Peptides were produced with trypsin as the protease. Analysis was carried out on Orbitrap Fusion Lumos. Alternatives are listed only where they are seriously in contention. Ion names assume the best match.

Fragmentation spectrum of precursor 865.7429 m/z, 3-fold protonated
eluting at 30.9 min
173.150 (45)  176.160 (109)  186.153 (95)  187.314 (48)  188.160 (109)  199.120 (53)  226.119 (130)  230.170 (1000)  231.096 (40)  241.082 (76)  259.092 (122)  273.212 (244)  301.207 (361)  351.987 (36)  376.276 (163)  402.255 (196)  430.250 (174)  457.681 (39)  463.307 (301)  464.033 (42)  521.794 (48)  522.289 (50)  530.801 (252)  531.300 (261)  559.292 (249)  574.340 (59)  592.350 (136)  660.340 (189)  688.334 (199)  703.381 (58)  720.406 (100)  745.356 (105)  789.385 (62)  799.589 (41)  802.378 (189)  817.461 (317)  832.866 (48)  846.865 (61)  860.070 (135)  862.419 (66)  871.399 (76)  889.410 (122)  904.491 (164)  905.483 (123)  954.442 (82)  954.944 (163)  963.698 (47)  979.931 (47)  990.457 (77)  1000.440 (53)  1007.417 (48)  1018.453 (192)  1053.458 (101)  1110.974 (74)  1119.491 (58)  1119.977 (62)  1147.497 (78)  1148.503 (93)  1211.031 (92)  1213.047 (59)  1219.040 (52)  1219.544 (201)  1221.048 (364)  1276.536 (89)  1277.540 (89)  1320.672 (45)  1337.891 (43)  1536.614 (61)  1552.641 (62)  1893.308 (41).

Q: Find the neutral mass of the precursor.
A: Neutral mass = 3 × (m/z − 1.00728) = 2594.207 Da.

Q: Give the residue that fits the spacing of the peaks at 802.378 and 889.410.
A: The gap is 87.032, which matches serine (S), residue mass 87.032.

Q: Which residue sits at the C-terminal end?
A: It is lysine (K).

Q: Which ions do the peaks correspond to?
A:
int. PQ: 226.119
whole tag: 230.170
int. EE-28: 231.096
int. EE-18: 241.082
int. EE: 259.092
a1: 273.212
b1: 301.207
y1: 376.276
a2: 402.255
b2: 430.250
y2: 463.307
y7-18^2+: 521.794
y7-17^2+: 522.289
y7^2+: 530.801
a3: 531.300
b3: 559.292
y3-18: 574.340
y3: 592.350
y10^2+: 660.340
b4: 688.334
y4-17: 703.381
y4: 720.406
b5: 745.356
y12^2+: 789.385
b6: 802.378
y5: 817.461
parent-17^3+: 860.070
b7-18: 871.399
b7: 889.410
y6: 904.491
y16^2+: 954.442
y16^2+ isotope: 954.944
a8: 990.457
b8-18: 1000.440
b8: 1018.453
b9: 1147.497
b9 isotope: 1148.503
b10: 1276.536
b10 isotope: 1277.540

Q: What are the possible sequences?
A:
- [TMT6plex]-AEEEGGSEEEGSDRSPQESK[TMT6plex] 99%

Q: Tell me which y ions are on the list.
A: y1, y2, y3, y4, y5, y6, y7, y10, y12 and y16.

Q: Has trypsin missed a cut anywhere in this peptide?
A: 1, on the C-terminal side of R14.